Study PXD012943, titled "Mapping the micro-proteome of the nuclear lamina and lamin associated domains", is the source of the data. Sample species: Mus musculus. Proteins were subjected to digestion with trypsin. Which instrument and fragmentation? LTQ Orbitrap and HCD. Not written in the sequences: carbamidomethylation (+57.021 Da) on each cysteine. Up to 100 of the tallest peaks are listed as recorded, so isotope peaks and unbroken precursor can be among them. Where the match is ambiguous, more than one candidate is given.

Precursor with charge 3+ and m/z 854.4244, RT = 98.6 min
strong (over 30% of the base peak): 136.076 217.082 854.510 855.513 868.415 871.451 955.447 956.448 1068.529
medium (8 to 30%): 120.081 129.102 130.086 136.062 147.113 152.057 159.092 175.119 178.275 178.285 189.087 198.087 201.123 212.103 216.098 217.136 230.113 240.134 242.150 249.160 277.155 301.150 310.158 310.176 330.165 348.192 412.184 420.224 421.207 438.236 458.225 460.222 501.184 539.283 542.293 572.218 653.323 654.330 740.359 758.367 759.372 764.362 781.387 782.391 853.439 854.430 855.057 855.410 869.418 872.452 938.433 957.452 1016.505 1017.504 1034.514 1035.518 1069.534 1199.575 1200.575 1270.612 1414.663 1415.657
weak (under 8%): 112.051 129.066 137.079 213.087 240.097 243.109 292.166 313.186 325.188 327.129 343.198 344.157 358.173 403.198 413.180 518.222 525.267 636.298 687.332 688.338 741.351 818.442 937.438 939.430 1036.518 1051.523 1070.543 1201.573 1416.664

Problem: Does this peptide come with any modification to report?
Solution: No reportable modification.

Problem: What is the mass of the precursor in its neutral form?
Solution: Computed: 2560.251 Da. Method: (m/z − 1.00728) × 3.

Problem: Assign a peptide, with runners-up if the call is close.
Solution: SELQTQALYIGSAMLSSQNTQYK
Chance of being right: 99%

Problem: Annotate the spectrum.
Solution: 129.10 -> y1-H2O | 130.09 -> y1-NH3 | 136.08 -> imm. Y | 137.08 -> imm. Y iso1 | 147.11 -> y1 | 189.09 -> a2 | 198.09 -> internal-SQ-H2O | 201.12 -> internal-LS | 212.10 -> internal-QT-H2O | 216.10 -> internal-SQ | 217.08 -> b2 | 230.11 -> internal-QT | 242.15 -> internal-LQ | 243.11 -> internal-QN | 249.16 -> internal-LY-CO | 277.16 -> internal-LY | 292.17 -> y2-H2O | 301.15 -> internal-TQA | 310.18 -> y2 | 313.19 -> internal-QAL | 325.19 -> internal-LQT-H2O | 330.17 -> b3 | 343.20 -> internal-LQT | 344.16 -> internal-QNT | 348.19 -> internal-ALY | 358.17 -> internal-QTQ | 403.20 -> internal-SAML | 420.22 -> y3-H2O | 421.21 -> y3-NH3 | 438.24 -> y3 | 458.23 -> b4 | 539.28 -> y4 | 636.30 -> y5-NH3 | 653.32 -> y5 | 654.33 -> y5 iso1 | 687.33 -> b6 | 740.36 -> b7-H2O | 758.37 -> b7 | 759.37 -> b7 iso1 | 764.36 -> y6-NH3 | 781.39 -> y6 | 782.39 -> y6 iso1 | 868.42 -> y7 | 869.42 -> y7 iso1 | 871.45 -> b8 | 872.45 -> b8 iso1 | 937.44 -> y8-H2O | 955.45 -> y8 | 956.45 -> y8 iso1 | 957.45 -> y8 iso2 | 1016.51 -> b9-H2O | 1017.50 -> b9-H2O iso1 | 1034.51 -> b9 | 1035.52 -> b9 iso1 | 1036.52 -> b9 iso2 | 1068.53 -> y9 | 1069.53 -> y9 iso1 | 1070.54 -> y9 iso2 | 1199.58 -> y10 | 1200.58 -> y10 iso1 | 1201.57 -> y10 iso2 | 1270.61 -> y11 | 1414.66 -> y13 | 1415.66 -> y13 iso1 | 1416.66 -> y13 iso2

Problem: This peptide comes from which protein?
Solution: HEAT repeat-containing protein 1 (Heatr1, G3X9B1), residues 887 to 909.

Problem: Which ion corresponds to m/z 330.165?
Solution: Peak m/z 330.165 -> b3: the first 3 residues (SEL), charge 1+.

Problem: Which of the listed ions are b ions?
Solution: b2, b3, b4, b6, b7, b8 and b9.